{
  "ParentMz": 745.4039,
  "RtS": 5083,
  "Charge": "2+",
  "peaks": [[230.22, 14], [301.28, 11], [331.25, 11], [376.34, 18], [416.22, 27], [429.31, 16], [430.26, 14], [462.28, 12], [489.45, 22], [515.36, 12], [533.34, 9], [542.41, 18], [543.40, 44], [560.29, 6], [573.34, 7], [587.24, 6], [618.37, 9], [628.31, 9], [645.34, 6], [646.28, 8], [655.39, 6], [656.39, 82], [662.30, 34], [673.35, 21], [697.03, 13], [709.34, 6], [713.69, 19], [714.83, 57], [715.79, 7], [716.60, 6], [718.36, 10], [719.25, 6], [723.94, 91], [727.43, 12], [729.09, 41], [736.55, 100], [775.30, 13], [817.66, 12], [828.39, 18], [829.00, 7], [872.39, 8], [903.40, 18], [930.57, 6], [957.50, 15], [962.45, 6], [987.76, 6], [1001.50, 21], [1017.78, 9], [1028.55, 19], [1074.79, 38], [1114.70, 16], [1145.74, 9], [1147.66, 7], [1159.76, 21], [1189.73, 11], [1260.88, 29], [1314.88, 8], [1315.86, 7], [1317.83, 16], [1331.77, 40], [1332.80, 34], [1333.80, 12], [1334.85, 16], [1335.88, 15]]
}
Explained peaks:
y5: 587.24
y7: 828.39
y8: 957.50
y9: 1028.55
b1: 331.25
b2: 462.28
b3: 533.34
b4: 662.30
b5: 775.30
b6: 903.40
b4-NH3: 645.34
p-H2O++: 736.55
Interpretation: [TMT6plex]-TMAELQNQLGR [0.99]
PTMs: a TMT 6/10/11-plex tag on the N-terminus; Share of listed intensity explained: 21%; Bond coverage: 6 of 10; Protein match: Adhesin domain-containing protein (PAPYR_3723, A0ABQ8UMH5); Protein positions: 295-305; Order taken from the database: N7-R11

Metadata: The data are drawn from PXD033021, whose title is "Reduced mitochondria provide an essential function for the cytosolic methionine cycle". Taxon: Paratrimastix pyriformis. The sample: material: cells; tmt channels: differential centrifugation subcellular fractions (LOPIT). Proteins were cut into peptides with trypsin. Peptides were fragmented with CID and the spectra were recorded on Orbitrap Fusion. MS2 resolution: low (0.5 m/z tolerance).